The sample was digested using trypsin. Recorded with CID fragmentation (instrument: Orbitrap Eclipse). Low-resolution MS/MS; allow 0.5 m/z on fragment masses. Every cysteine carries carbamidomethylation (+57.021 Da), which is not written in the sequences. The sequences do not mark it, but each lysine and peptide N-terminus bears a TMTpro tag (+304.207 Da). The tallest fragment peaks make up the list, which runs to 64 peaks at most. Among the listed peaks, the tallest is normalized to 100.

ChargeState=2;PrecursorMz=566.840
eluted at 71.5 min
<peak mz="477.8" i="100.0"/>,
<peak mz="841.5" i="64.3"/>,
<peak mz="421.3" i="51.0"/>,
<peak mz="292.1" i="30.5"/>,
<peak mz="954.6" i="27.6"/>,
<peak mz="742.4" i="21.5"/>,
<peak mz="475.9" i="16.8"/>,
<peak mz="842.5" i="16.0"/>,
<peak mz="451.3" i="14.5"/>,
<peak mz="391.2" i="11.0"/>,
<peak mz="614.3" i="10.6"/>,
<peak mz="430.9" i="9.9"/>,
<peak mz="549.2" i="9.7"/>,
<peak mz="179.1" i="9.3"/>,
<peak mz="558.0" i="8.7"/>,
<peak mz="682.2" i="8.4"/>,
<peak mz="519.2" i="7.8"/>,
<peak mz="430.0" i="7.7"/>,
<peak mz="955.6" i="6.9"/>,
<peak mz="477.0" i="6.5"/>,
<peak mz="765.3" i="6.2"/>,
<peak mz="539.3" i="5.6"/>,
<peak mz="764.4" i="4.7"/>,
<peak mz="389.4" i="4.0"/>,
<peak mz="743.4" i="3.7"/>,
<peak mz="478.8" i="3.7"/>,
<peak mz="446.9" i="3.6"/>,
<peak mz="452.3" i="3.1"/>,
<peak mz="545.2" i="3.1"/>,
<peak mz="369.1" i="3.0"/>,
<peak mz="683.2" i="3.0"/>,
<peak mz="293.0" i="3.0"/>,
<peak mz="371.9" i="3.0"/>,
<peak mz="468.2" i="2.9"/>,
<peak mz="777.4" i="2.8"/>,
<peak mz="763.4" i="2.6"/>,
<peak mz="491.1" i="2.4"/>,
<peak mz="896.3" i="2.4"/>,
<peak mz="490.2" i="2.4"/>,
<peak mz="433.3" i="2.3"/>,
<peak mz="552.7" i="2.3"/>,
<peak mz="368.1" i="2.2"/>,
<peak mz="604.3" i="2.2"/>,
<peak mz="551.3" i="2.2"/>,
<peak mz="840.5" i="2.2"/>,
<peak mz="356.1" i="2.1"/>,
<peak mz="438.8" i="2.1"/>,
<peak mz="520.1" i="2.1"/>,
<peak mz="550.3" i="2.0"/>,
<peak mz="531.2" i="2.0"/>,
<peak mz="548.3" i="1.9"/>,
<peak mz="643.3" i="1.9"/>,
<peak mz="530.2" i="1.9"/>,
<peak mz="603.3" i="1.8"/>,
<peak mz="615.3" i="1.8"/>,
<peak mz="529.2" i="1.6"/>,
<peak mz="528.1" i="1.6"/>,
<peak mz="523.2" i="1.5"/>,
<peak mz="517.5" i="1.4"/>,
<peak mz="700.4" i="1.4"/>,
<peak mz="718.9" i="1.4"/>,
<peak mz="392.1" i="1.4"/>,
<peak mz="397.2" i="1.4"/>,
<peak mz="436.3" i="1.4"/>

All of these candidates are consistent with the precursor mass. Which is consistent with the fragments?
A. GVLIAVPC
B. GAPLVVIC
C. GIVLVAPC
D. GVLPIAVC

The answer is GAPLVVIC, option B.

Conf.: confident
Interpreted peaks: y1 at 179.1, y2 at 292.1, y3 at 391.2, y3 M+1 at 392.1, b2 at 433.3, y4 at 490.2, prec-H2O^2 at 558.0, b4 at 643.3, b5 at 742.4, b5 M+1 at 743.4, b6 at 841.5, b6 M+1 at 842.5, b7 at 954.6, b7 M+1 at 955.6